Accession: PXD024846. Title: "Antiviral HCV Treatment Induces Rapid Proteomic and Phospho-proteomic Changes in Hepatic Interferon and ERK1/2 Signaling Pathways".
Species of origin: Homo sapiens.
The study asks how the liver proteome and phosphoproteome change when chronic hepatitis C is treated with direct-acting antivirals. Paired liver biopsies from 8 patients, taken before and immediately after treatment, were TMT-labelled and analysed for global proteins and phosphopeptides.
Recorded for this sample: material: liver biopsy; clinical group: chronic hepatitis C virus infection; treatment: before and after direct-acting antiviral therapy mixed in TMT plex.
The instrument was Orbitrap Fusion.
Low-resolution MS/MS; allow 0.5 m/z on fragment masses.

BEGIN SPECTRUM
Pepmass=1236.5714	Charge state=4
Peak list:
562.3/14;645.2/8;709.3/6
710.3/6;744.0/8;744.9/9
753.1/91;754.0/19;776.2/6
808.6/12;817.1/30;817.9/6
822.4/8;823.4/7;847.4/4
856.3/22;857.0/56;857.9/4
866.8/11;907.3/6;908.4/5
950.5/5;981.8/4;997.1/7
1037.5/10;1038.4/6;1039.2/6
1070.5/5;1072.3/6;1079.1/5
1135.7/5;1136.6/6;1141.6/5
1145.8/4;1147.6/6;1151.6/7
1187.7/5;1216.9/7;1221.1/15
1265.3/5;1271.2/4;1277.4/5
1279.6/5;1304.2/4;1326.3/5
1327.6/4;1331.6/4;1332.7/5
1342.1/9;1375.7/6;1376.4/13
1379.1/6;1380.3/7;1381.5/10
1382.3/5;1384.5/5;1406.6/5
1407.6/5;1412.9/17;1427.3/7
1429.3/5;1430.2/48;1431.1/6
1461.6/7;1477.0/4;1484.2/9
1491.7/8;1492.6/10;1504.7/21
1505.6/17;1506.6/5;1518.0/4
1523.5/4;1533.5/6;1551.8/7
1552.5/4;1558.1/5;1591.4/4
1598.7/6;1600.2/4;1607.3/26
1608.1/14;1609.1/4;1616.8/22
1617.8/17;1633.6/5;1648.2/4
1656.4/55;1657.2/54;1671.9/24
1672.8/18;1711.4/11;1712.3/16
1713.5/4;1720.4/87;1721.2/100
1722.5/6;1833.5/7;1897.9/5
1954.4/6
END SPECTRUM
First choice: [TMT6plex]-YGTELNQGDM[Oxidation]K[TMT6plex]PPSYDS[Phospho]DEGNETEVQPQQNSQLM[Oxidation]WK[TMT6plex]
Match probability: 55%
Other contenders: [TMT6plex]-YGTELNQGDM[Oxidation]K[TMT6plex]PPS[Phospho]YDSDEGNETEVQPQQNSQLM[Oxidation]WK[TMT6plex] (20%); [TMT6plex]-YGTELNQGDM[Oxidation]K[TMT6plex]PPSYDSDEGNET[Phospho]EVQPQQNSQLM[Oxidation]WK[TMT6plex] (10%); [TMT6plex]-YGTELNQGDM[Oxidation]K[TMT6plex]PPSY[Phospho]DSDEGNETEVQPQQNSQLM[Oxidation]WK[TMT6plex] (5%)
Same sequence; the site is what is uncertain.
From protein: Striatin (STRN, O43815) | Neutral mass: 4942.256 Da
Ions assigned (best match):
- y10++, 753.1
- b26++, 1720.4
- b25++, 1656.4
- y11++, 817.1
- y25++, 1616.8
- b11++, 856.3
- y10, 1504.7
- y10 isotope, 1505.6
- y2, 562.3
- y12++, 866.8
- b26-H2O++, 1711.4
- y6, 1037.5
- b22++, 1491.7
- y4, 822.4
- y7, 1151.6
- b6, 907.3
- y6 isotope, 1038.4
- y3, 709.3
- y8, 1279.6
- y5, 950.5